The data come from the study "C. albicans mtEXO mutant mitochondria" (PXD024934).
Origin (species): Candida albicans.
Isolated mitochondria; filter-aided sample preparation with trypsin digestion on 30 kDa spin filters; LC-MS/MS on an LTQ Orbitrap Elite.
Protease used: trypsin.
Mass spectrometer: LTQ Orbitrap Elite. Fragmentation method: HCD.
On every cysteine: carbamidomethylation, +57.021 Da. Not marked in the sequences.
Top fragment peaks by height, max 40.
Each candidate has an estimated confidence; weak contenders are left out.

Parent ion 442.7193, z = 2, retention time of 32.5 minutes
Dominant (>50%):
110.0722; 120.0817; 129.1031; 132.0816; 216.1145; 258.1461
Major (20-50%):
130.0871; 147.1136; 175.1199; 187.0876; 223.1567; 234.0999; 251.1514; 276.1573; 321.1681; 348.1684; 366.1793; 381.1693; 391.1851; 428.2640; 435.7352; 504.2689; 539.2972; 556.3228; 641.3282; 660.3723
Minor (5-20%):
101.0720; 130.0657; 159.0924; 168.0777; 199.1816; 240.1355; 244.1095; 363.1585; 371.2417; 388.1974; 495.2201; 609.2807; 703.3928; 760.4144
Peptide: GWHLDEK
Chance of being right: 99%
Formula: C40H57N11O12
Calculated monoisotopic mass: 883.4188 Da
Mass error: +5.9 ppm
Intensity explained: 60%
Backbone bonds with an ion: 5 of 6
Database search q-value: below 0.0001
From protein: Malate synthase (MLS1, Q5APD2)
Observed mass: 883.424 Da
Order not fixed by the main ion series: G1-W2
Interpreted peaks: y1 (147.11) | y2 (276.16) | y3 (391.19) | y4 (504.27) | y5 (641.33) | y5++ (321.17) | b2 (244.11) | b3 (381.17) | b5 (609.28) | y1-H2O (129.10) | y1-NH3 (130.09) | y2-H2O (258.15) | b3-H2O (363.16) | a2 (216.11) | internal HL-CO (223.16) | internal HL (251.15) | internal HLD (366.18) | internal HLDE (495.22) | imm. H (110.07) | imm. W (159.09)